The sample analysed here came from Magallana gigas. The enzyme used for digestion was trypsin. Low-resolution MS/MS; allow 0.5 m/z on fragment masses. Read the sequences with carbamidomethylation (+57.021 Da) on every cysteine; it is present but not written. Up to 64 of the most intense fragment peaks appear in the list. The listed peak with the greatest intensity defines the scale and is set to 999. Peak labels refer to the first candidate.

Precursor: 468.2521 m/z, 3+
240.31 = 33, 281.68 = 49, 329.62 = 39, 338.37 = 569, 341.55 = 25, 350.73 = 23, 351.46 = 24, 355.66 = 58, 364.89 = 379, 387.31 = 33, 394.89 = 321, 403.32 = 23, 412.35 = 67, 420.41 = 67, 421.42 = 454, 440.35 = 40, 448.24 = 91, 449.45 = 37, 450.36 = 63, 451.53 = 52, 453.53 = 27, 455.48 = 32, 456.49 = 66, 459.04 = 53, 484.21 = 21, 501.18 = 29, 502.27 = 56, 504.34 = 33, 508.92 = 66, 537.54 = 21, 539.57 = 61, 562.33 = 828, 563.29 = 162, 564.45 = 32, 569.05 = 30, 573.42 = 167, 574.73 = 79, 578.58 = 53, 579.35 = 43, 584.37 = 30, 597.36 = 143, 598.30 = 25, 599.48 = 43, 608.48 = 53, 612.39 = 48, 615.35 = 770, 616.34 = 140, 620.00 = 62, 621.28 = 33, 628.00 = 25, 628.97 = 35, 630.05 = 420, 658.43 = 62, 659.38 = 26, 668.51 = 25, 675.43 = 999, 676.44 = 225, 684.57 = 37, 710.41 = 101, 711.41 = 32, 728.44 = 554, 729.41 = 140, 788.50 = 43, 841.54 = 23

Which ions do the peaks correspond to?
448.24: y4, 562.33: y5, 675.43: y6, 338.37: y6²⁺, 788.50: y7, 394.89: y7²⁺, 508.92: y9²⁺, 573.42: y10²⁺, 630.05: y11²⁺, 387.31: b4, 502.27: b5, 615.35: b6, 728.44: b7, 364.89: b7²⁺, 841.54: b8, 421.42: b8²⁺, 484.21: b5-H2O, 597.36: b6-H2O, 710.41: b7-H2O, 563.29: y5+i, 598.30: b6-H2O+i, 616.34: b6+i, 676.44: y6+i, 711.41: b7-H2O+i, 729.41: b7+i

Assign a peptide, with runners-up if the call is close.
1) GSIEDLLLNDSVK (prob. 99%)

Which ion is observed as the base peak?
m/z 675.43 is labelled y6, which refers to the last 6 residues (LNDSVK), charge 1+.